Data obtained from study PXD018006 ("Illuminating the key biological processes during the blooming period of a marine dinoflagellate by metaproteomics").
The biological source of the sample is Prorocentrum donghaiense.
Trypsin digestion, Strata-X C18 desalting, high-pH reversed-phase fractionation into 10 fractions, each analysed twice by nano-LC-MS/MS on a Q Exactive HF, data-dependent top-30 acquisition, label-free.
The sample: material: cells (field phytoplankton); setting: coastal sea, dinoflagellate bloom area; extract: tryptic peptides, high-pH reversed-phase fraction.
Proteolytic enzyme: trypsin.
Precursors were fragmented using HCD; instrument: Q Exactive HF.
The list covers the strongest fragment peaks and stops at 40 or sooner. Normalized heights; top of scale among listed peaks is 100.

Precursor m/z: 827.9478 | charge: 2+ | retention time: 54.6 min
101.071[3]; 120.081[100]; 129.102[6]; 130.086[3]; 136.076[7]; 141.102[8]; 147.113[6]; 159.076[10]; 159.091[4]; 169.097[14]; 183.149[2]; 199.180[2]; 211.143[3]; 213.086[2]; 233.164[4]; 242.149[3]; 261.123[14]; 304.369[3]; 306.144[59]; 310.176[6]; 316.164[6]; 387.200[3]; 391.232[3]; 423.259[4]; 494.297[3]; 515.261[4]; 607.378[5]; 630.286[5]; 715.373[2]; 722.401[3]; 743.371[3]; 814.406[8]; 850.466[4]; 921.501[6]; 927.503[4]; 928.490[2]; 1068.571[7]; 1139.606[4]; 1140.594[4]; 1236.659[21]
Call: TGFIPAFAQDLALYK
Match confidence: 99%
Modifications: none
Calculated mass: 1653.8766 Da
Matched intensity: 84%
Bonds covered: 13 of 14
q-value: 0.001
Neutral mass: 1653.881 Da
Order not fixed by the main ion series: T1-G2
Peaks accounted for: 101.071 = imm. Q, 120.081 = imm. F, 129.102 = y1-H2O, 130.086 = y1-NH3, 136.076 = imm. Y, 141.102 = PA-CO internal, 147.113 = y1, 159.076 = b2, 169.097 = PA internal, 183.149 = IP-CO internal, 211.143 = IP internal, 306.144 = b3, 310.176 = y2, 316.164 = PAF internal, 387.200 = PAFA internal, 423.259 = y3, 494.297 = y4, 515.261 = PAFAQ internal, 607.378 = y5, 630.286 = PAFAQD internal, 722.401 = y6, 850.466 = y7, 921.501 = y8, 1068.571 = y9, 1139.606 = y10, 1236.659 = y11